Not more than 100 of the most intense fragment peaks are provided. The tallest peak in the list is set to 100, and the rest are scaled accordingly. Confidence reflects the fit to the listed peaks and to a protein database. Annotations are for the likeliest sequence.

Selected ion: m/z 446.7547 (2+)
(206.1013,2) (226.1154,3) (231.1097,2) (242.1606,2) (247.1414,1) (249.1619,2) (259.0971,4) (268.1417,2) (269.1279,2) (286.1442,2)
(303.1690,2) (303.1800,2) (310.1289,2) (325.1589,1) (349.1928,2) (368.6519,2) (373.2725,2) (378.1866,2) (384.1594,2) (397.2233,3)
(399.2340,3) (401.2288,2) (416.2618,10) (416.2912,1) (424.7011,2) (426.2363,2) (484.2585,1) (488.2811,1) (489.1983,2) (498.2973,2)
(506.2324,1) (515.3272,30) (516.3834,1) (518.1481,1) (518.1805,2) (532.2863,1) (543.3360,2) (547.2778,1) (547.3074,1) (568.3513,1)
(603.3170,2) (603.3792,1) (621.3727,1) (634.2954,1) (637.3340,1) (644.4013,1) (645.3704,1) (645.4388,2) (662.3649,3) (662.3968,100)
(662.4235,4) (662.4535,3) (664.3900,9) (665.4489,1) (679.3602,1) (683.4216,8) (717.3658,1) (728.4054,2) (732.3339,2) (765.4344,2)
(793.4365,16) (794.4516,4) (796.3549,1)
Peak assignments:
662.40	y5+
515.33	y4+
793.44	y6+
416.26	y3+
399.23	y3-NH3+
397.22	y6++
303.18	y2+
378.19	b3+
498.30	y4-NH3+
645.37	y5-NH3+
Putative peptide: VMFVIQR, 99%
PTMs: none
Calculated monoisotopic mass: 891.5000 Da
Precursor mass error: -5.8 ppm
Matched intensity: 60%
Protein's organism: Caulobacter vibrioides
Observed mass: 891.495 Da

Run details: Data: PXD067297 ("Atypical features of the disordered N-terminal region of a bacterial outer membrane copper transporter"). Organism of origin: Caulobacter vibrioides NA1000. The sample: strain: NA1000; medium: PYE. The protease used was trypsin. Data were collected on timsTOF Pro.